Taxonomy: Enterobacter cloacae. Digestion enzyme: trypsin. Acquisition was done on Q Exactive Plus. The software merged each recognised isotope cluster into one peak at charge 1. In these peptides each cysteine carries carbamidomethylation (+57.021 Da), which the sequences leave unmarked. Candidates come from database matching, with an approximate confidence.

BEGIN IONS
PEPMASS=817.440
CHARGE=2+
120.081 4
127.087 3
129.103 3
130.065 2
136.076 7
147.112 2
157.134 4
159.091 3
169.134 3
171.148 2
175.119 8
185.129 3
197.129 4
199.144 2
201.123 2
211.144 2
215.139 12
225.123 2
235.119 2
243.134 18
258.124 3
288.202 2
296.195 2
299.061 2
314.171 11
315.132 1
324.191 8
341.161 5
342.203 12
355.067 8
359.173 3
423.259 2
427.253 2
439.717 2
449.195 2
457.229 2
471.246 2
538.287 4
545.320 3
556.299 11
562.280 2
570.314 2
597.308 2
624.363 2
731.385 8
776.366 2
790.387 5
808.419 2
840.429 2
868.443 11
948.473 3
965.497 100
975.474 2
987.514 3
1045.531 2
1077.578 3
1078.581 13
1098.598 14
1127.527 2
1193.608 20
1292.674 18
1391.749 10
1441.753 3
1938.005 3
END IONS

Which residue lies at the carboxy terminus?
That is arginine (R).

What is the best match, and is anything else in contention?
  EIVVDIPHGEAWLR, 99%

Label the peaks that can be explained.
159.091 = W immonium, 171.148 = internal-VV-28, 175.119 = y1, 199.144 = internal-VV, 211.144 = internal-IP, 215.139 = a2, 225.123 = b2-18, 235.119 = internal-PH, 243.134 = b2, 258.124 = internal-AW, 288.202 = y2, 314.171 = internal-VVD, 324.191 = b3-18, 342.203 = b3, 423.259 = b4-18, 427.253 = internal-IVVD, 538.287 = b5-18, 545.320 = y4, 556.299 = b5, 597.308 = y10(2+), 731.385 = y6, 868.443 = y7, 948.473 = y8-17, 965.497 = y8, 1078.581 = y9, 1193.608 = y10, 1292.674 = y11, 1391.749 = y12, 1441.753 = b13-18

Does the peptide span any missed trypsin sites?
No site was missed.

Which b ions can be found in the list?
b2, b3 and b5.

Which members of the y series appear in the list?
y1, y2, y4, y6, y7, y8, y9, y10, y11 and y12.

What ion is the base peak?
m/z 965.497 is identified as y8, representing the last 8 residues (PHGEAWLR), charge 1+.